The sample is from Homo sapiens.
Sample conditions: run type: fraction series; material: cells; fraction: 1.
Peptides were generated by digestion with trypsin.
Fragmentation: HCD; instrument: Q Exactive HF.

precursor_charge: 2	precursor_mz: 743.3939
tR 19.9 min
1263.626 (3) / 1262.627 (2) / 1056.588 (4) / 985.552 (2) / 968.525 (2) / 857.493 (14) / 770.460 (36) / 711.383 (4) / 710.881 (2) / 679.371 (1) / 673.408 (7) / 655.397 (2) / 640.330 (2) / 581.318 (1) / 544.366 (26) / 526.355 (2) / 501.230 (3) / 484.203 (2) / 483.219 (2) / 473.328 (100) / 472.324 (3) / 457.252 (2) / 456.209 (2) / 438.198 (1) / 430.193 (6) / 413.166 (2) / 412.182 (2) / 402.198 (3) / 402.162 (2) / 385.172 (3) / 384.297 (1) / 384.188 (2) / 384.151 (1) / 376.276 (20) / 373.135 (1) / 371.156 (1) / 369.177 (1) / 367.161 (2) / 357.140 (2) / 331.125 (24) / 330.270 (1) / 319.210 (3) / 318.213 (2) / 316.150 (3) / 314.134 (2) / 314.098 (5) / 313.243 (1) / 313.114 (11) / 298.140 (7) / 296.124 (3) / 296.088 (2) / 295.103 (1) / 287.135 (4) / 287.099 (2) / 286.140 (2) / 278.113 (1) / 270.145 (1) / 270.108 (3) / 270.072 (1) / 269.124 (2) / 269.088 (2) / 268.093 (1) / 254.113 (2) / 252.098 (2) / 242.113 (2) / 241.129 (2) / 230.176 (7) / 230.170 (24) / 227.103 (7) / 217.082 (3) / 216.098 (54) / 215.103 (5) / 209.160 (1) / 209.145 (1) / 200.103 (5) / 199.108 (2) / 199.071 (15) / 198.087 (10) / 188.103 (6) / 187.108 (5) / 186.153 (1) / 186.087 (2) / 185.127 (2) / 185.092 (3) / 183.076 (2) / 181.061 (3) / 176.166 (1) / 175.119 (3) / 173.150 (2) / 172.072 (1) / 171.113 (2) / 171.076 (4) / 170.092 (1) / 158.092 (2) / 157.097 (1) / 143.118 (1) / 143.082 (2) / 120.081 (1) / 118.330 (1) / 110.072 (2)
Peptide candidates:
1. NTDVAQSPEAPK[TMT6plex]	99%
Molecular formula: C60[13C]4H105N16[15N]O23
Bonds covered: 10 of 11
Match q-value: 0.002
Organism: Homo sapiens
Precursor neutral mass: 1484.773 Da
Stretches of unproven order: N1-T2
What each peak is:
- 143.118: int. VA-CO
- 157.097: int. SP-CO
- 171.113: int. VA
- 185.092: int. SP
- 187.108: int. DV-CO
- 188.103: a2
- 198.087: b2-H2O
- 199.071: b2-NH3
- 199.108: int. PE-CO
- 200.103: int. AQ
- 215.103: int. DV
- 216.098: b2
- 217.082: int. TD
- 227.103: int. PE
- 230.170: intact tag
- 269.124: int. AQS-H2O
- 286.140: int. DVA
- 287.135: int. AQS
- 296.124: int. SPE-H2O
- 298.140: int. PEA
- 313.114: b3-H2O
- 314.098: b3-NH3
- 314.134: int. SPE
- 316.150: int. TDV
- 331.125: b3
- 376.276: y1
- 384.188: int. AQSP
- 385.172: int. SPEA
- 402.198: a4
- 412.182: b4-H2O
- 413.166: b4-NH3
- 430.193: b4
- 473.328: y2
- 483.219: b5-H2O
- 484.203: b5-NH3
- 501.230: b5
- 526.355: y3-H2O
- 544.366: y3
- 655.397: y4-H2O
- 673.408: y4
- 770.460: y5
- 857.493: y6
- 968.525: y7-NH3
- 985.552: y7
- 1056.588: y8